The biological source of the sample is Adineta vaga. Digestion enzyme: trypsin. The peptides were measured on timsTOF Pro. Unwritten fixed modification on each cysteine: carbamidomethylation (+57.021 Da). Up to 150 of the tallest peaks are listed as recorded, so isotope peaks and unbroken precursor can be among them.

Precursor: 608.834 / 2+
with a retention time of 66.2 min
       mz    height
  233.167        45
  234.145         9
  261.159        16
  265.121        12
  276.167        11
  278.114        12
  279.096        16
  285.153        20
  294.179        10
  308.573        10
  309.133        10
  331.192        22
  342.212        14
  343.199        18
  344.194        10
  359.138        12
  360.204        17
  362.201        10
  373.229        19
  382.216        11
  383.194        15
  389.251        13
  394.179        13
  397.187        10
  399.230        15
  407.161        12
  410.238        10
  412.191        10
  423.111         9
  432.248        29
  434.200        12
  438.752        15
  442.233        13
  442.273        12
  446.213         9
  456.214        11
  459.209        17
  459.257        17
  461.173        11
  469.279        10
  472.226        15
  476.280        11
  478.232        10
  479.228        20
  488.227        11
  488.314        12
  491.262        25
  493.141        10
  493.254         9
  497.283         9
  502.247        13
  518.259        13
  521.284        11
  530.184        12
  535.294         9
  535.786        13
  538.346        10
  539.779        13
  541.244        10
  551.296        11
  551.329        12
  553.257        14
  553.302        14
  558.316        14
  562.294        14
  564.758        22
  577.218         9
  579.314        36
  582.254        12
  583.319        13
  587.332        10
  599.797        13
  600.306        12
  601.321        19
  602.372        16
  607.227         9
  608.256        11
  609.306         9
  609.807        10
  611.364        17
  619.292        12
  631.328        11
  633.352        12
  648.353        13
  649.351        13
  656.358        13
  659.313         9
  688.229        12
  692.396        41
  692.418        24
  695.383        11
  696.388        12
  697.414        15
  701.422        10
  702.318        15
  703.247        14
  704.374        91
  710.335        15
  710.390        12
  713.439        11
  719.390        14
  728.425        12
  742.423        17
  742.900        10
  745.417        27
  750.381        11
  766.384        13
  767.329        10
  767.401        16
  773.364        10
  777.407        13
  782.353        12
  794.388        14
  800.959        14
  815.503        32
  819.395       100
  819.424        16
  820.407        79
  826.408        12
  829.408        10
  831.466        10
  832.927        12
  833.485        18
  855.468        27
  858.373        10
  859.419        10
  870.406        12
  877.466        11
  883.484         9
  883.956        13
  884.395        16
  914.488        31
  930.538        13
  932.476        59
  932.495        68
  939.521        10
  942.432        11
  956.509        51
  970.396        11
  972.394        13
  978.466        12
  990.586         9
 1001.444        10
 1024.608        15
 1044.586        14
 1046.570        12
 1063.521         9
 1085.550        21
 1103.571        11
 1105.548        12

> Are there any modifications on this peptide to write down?
No, none to report.

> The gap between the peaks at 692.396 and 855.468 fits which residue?
The difference is 163.072, which corresponds to tyrosine (Y), residue mass 163.063.

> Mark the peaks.
a2 at 233.167; y2 at 234.145; b2 at 261.159; y3 at 331.192; b3-H2O at 344.194; y4 at 432.248; y5-NH3 at 562.294; y5 at 579.314; y6 at 692.396; b6-H2O at 767.401; y7 at 855.468; y8 at 956.509; y9 at 1103.571

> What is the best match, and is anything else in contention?
LFTYIFTPSK (confidence 99%)

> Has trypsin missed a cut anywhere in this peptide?
Missed sites: 0.

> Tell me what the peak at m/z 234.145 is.
m/z 234.145 is due to y2, that is, the last 2 residues (SK), charge 1+.

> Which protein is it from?
Armadillo repeat-containing protein 8 (EDS130_LOCUS19979, A0A814P2R2, Adineta ricciae), residues 403 to 412 (shared; other genes: 1).

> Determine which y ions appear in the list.
y2, y3, y4, y5, y6, y7, y8 and y9.